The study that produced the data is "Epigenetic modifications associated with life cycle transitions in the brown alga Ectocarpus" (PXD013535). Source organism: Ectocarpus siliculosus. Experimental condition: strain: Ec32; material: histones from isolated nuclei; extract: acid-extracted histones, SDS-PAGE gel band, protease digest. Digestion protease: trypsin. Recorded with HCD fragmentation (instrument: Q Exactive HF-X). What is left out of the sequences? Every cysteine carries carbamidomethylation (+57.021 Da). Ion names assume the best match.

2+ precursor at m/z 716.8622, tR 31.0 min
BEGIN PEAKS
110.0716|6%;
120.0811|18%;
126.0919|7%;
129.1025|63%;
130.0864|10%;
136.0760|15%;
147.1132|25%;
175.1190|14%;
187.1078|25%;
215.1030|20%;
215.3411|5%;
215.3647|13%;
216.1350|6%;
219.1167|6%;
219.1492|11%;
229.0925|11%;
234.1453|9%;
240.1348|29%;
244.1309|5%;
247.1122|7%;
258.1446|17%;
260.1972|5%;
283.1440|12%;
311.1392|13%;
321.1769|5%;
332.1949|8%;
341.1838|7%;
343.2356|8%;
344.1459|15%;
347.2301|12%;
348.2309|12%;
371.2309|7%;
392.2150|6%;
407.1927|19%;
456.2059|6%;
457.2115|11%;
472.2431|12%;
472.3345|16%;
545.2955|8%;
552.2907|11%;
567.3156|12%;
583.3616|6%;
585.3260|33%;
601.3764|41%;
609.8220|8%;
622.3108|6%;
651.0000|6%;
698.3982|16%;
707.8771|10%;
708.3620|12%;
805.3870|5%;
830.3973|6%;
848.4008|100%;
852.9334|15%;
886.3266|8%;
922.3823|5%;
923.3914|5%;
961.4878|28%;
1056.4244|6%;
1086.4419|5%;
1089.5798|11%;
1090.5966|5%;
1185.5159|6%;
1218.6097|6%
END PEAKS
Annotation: 147.1132 [y1] | 234.1453 [y2] | 321.1769 [y3] | 392.2150 [y4] | 622.3108 [y6] | 848.4008 [y8] | 961.4878 [y9] | 1089.5798 [y10] | 545.2955 [y10^2] | 609.8220 [y11^2] | 215.1030 [b2] | 344.1459 [b3] | 472.2431 [b4] | 585.3260 [b5] | 129.1025 [y1-18] | 130.0864 [y1-17] | 216.1350 [y2-18] | 830.3973 [y8-18] | 567.3156 [b5-18] | 187.1078 [a2] | 240.1348 [int EK-18] | 258.1446 [int EK] | 371.2309 [int EKL]
Match: DVEKLPETEASSK (99%)
PTMs: none; Formula: C60H101N15O25; Calculated mass: 1431.7093 Da; Mass error: +0.4 ppm; Bond coverage: 9 of 12; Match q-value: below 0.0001; Neutral mass: 1431.710 Da